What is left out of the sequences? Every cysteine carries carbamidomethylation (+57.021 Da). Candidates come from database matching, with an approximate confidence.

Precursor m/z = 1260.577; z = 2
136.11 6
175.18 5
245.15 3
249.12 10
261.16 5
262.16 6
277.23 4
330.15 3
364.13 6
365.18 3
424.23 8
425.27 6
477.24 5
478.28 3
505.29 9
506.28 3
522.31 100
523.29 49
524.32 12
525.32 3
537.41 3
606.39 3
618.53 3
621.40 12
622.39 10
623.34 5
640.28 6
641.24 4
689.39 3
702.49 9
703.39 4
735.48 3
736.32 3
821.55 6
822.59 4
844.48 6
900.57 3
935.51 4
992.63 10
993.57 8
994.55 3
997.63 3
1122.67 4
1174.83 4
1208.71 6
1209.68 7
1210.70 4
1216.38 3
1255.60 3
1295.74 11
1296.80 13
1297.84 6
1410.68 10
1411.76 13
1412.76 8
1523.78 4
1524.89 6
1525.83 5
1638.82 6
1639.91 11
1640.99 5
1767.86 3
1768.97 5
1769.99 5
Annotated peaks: 175.18 -> y1 +R, 262.16 -> y2 +S, 425.27 -> y3 +Y, 522.31 -> y4 +P, 621.40 -> y5 +V, 821.55 -> y7 +SL, 935.51 -> y8 +N, 992.63 -> y9 +G, 1208.71 -> y11 +SE, 1295.74 -> y12 +S, 1410.68 -> y13 +D, 1523.78 -> y14 +L, 1638.82 -> y15 +D, 1767.86 -> y16 +E, 1122.67 -> y20^2, 277.23 -> b2 +YL, 424.23 -> b3 +M[Oxidation], 525.32 -> b4 +T, 640.28 -> b5 +D, 245.15 -> y2-NH3, 505.29 -> y4-NH3, 735.48 -> b6-H2O, 249.12 -> a2, 506.28 -> y4-NH3+i, 993.57 -> y9+i
Top hit: YLM[Oxidation]TDLEDLDSSEGNSLVPYSR
Probability: 0.99
Cleavages seen: 18 of 21
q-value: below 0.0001
Protein: Uncharacterized protein (TGME49_239300, S8GG84)
Residues whose order the peaks leave open: Y1-L2, S12-E13, S16-L17

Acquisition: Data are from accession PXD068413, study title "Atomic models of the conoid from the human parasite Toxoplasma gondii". This sample is of Toxoplasma gondii origin. The proteins had been digested by trypsin. MS used: Orbitrap Eclipse. Fragment m/z values are accurate only to about 0.5.